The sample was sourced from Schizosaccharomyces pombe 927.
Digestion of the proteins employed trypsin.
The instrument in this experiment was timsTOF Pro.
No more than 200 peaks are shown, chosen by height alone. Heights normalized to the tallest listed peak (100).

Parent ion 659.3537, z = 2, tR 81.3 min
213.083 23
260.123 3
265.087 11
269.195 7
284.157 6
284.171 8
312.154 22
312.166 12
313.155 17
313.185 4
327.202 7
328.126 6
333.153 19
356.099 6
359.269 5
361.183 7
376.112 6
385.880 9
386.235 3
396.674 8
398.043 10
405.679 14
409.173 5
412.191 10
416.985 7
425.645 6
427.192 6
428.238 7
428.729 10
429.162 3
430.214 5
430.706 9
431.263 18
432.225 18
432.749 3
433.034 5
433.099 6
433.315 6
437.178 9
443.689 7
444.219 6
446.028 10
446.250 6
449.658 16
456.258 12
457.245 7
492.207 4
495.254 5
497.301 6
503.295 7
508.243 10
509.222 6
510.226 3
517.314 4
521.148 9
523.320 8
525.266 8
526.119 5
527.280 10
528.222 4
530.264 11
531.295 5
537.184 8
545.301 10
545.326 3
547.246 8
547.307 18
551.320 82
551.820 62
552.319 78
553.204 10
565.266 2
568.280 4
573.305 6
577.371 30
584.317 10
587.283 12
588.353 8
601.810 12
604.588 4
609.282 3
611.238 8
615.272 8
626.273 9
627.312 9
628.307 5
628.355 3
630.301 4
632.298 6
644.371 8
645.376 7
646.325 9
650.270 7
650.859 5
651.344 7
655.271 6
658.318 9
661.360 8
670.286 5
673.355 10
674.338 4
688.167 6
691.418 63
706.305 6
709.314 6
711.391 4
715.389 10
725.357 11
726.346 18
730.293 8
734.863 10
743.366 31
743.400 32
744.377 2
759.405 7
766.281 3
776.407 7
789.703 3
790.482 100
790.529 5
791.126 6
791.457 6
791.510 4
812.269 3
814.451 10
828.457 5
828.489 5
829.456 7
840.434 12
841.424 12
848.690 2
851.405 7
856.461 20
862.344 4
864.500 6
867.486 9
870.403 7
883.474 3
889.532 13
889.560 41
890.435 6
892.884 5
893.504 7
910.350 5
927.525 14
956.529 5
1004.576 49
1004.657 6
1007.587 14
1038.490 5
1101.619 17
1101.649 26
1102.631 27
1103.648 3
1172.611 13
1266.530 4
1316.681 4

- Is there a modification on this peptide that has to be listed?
  None.

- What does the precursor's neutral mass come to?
  Applying (m/z − 1.00728) × 2 yields 1316.693 Da.

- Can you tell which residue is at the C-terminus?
  Lysine, i.e. K.

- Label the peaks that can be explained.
  359.269 y3
577.371 y5
691.418 y6
790.482 y7
889.560 y8
1004.576 y9
1101.619 y10
551.320 y10^2+
429.162 b4
609.282 b6-H2O
870.403 b8-H2O
312.154 int. PDV
313.185 int. VVN
333.153 int. NFA
431.263 int. FALV
432.225 int. VNFA
525.266 int. PDVVN
551.820 y10^2+ iso1
552.319 y10^2+ iso2

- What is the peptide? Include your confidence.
  1) DTPDVVNFALVK: very strong, 99%

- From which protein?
  V-type proton ATPase subunit H (vma13, O14265), residues 89 to 100.

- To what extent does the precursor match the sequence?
  Error -3.6 ppm vs. calculated m/z 659.3561.

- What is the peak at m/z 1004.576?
  The signal at m/z 1004.576 is annotated y9: the last 9 residues (DVVNFALVK), charge 1+.